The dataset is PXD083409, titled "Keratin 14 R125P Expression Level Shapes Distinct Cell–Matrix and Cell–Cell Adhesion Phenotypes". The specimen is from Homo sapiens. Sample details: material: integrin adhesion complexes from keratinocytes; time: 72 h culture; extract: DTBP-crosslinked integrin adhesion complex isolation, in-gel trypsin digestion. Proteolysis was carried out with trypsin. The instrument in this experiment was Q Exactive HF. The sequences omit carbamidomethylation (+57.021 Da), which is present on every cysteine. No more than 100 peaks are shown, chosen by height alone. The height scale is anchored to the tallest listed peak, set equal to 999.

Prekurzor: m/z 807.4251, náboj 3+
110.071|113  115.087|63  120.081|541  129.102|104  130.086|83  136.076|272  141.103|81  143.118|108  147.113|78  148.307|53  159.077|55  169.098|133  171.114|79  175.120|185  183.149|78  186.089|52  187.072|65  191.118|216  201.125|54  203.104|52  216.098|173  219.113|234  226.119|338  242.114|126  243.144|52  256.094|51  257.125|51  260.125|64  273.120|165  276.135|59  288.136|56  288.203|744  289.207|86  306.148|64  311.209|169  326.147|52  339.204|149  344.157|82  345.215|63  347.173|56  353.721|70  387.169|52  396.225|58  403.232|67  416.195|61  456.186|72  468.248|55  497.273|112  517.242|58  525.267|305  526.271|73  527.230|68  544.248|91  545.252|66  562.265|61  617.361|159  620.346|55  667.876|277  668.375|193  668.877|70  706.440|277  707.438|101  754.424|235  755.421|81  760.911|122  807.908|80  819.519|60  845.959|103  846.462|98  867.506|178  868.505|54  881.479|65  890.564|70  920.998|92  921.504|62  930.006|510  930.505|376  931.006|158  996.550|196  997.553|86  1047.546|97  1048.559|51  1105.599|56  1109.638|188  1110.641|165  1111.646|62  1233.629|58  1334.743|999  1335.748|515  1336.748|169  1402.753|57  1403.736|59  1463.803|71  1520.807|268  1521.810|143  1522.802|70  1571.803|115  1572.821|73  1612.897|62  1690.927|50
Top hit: FASQGAPAGLGEPQLELHTLDLR
ID confidence: 99%
PTMs: none
Monoisotopic mass: 2419.2496 Da
Explained intensity: 76%
Cleavages seen: 16 of 22
Residues whose order the peaks leave open: F1-A2, Q4-A6, G9-L10, P13-Q14, T19-L20
Marked peaks:
- imm. H, 110.07
- imm. F, 120.08
- int(AP-CO), 141.10
- int(GL-CO), 143.12
- int(AS), 159.08
- int(AP), 169.10
- int(GL), 171.11
- y(1), 175.12
- int(QG), 186.09
- int(GE), 187.07
- a(2), 191.12
- int(SQ), 216.10
- b(2), 219.11
- int(PQ), 226.12
- int(QGA), 257.13
- int(SQG), 273.12
- b(3)-H2O, 288.14
- y(2), 288.20
- y(2) isotope, 289.21
- b(3), 306.15
- int(PQL), 339.20
- int(ASQG), 344.16
- int(PAGLG), 396.23
- y(3), 403.23
- b(4)-H2O, 416.20
- int(EPQL), 468.25
- int(PAGLGE), 525.27
- int(PAGLGE) isotope, 526.27
- b(6)-H2O, 544.25
- b(6)-H2O isotope, 545.25
- b(6), 562.27
- y(5), 617.36
- y(11)^2+, 667.88
- y(11)^2+ isotope, 668.38
- y(11)^2+ 2nd isotope, 668.88
- y(6), 754.42
- y(6) isotope, 755.42
- y(13)^2+, 760.91
- y(15)^2+, 845.96
- y(15)^2+ isotope, 846.46
- y(7), 867.51
- y(7) isotope, 868.51
- y(16)^2+, 881.48
- y(17)-H2O^2+, 921.00
- y(17)-H2O^2+ isotope, 921.50
- y(17)^2+, 930.01
- y(17)^2+ isotope, 930.51
- y(17)^2+ 2nd isotope, 931.01
- y(8), 996.55
- y(8) isotope, 997.55
- y(9), 1109.64
- y(9) isotope, 1110.64
- y(9) 2nd isotope, 1111.65
- y(11), 1334.74
- y(11) isotope, 1335.75
- y(11) 2nd isotope, 1336.75
- y(12), 1463.80
- y(13), 1520.81
- y(13) isotope, 1521.81
- y(13) 2nd isotope, 1522.80
- y(15), 1690.93